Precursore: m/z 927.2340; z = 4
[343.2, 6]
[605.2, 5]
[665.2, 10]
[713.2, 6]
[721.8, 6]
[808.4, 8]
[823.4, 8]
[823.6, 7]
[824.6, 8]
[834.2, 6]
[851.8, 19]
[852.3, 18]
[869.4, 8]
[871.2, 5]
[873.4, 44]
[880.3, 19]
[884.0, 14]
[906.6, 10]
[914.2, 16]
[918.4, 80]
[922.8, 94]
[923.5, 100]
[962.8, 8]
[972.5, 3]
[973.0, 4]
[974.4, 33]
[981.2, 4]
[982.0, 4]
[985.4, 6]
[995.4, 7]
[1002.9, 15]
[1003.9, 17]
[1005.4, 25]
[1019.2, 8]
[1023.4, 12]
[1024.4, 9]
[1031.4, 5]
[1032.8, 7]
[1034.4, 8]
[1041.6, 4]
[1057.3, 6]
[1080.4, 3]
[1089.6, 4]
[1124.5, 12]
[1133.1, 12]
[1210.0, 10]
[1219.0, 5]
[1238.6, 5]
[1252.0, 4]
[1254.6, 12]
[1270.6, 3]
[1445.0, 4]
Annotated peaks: [(823.4, "y13(2+)"), (873.4, "y14(2+)"), (974.4, "y16(2+)"), (1002.9, "y17(2+)"), (1133.1, "y19(2+)"), (665.2, "b14(2+)"), (851.8, "b17(2+)"), (880.3, "b18(2+)"), (981.2, "b20(2+)"), (922.8, "precursor-H2O(4+)")]
Call: GSGITNMHGSTGDIIFLGTTTPQLEEVFFELTHR
How sure: very likely
Formula: C164H253N43O53S
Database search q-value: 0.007
Protein match: Sulfite reductase, dissimilatory-type alpha subunit (dsmv_2205, S7TVX7)
Position in protein: 126-159
Species: Desulfococcus multivorans

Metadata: This sample is of Desulfococcus multivorans DSM 2059 origin. Recorded for this sample: strain: 1be1 (DSM 2059); material: cells; extract: whole-cell lysate, tryptic digest (soluble proteins, shotgun). The digestion used trypsin. The instrument was Bruker Daltonics amaZon series. Fragments were measured at unit resolution, so match them within 0.5 m/z.